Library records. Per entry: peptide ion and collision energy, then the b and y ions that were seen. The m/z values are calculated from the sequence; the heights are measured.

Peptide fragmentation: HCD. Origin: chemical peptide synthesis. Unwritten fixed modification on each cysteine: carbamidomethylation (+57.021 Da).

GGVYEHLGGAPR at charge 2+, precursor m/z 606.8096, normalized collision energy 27
[175.119, 52] <y1>
[214.119, 243] <b3>
[272.172, 208] <y2>
[343.209, 84] <y3>
[354.201, 462] <y7^2>
[377.182, 75] <b4>
[400.230, 125] <y4>
[418.722, 167] <y8^2>
[457.252, 999] <y5>
[500.254, 909] <y9^2>
[506.225, 98] <b5>
[549.788, 180] <y10^2>
[570.336, 716] <y6>
[578.299, 73] <y11^2>
[643.283, 287] <b6>
[707.395, 807] <y7>
[756.367, 462] <b7>
[813.389, 102] <b8>
[836.437, 538] <y8>
[870.410, 23] <b9>
[941.448, 206] <b10>
[999.501, 366] <y9>

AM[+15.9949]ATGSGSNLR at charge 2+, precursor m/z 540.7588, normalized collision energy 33
[175.119, 66] <y1>
[219.080, 565] <b2>
[288.203, 18] <y2>
[290.117, 155] <b3>
[391.165, 44] <b4>
[396.204, 11] <y8^2>
[402.246, 14] <y3>
[489.278, 27] <y4>
[505.240, 16] <y10^2>
[546.299, 136] <y5>
[633.331, 147] <y6>
[690.353, 560] <y7>
[791.401, 517] <y8>
[862.438, 999] <y9>

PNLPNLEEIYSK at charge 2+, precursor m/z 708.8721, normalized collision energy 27
[147.113, 21] <y1>
[212.103, 681] <b2>
[234.145, 63] <y2>
[325.187, 526] <b3>
[397.208, 81] <y3>
[422.240, 9] <b4>
[510.292, 36] <y4>
[536.283, 12] <b5>
[546.782, 112] <y9^2>
[603.324, 101] <y10^2>
[639.335, 46] <y5>
[649.367, 19] <b6>
[660.346, 6] <y11^2>
[768.377, 63] <y6>
[778.409, 14] <b7>
[881.461, 36] <y7>
[907.452, 31] <b8>
[995.504, 60] <y8>
[1020.536, 37] <b9>
[1092.557, 999] <y9>
[1183.599, 14] <b10>
[1205.641, 176] <y10>
[1270.631, 9] <b11>
[1319.684, 70] <y11>

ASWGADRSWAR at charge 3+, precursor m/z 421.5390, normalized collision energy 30
[159.076, 110] <b2>
[175.119, 362] <y1>
[246.156, 13] <y2>
[338.188, 176] <y5^2>
[395.701, 22] <y6^2>
[431.220, 92] <y7^2>
[432.235, 20] <y3>
[459.731, 999] <y8^2>
[544.749, 57] <b10^2>
[552.770, 811] <y9^2>
[596.286, 394] <y10^2>

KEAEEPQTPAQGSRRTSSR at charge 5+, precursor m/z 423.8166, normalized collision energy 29
[175.119, 20] <y1>
[258.145, 18] <b2>
[294.137, 5] <b5^2>
[329.182, 39] <b3>
[342.664, 10] <b6^2>
[345.520, 8] <y9^3>
[349.183, 5] <y3>
[369.199, 39] <y10^3>
[401.550, 999] <y11^3>
[435.232, 591] <y12^3>
[450.231, 11] <y4>
[453.747, 7] <y8^2>
[458.225, 127] <b4>
[477.919, 159] <y13^3>
[510.269, 192] <y14^3>
[517.776, 13] <y9^2>
[553.284, 26] <y15^3>
[553.295, 26] <y10^2>
[587.267, 190] <b5>
[601.821, 50] <y11^2>
[652.345, 21] <y12^2>
[684.320, 22] <b6>
[716.374, 8] <y13^2>
[812.378, 28] <b7>

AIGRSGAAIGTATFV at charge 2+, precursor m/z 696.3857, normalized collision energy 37
[118.086, 51] <y1>
[185.128, 74] <b2>
[265.155, 652] <y2>
[307.174, 22] <b7^2>
[342.693, 84] <b8^2>
[398.251, 80] <b4>
[399.235, 107] <b9^2>
[427.746, 80] <b10^2>
[478.270, 88] <b11^2>
[485.283, 29] <b5>
[542.305, 45] <b6>
[613.342, 202] <b7>
[684.379, 999] <b8>
[797.463, 753] <b9>
[854.484, 504] <b10>
[955.532, 238] <b11>
[1026.569, 223] <b12>
[1127.617, 220] <b13>
[1207.643, 33] <y13>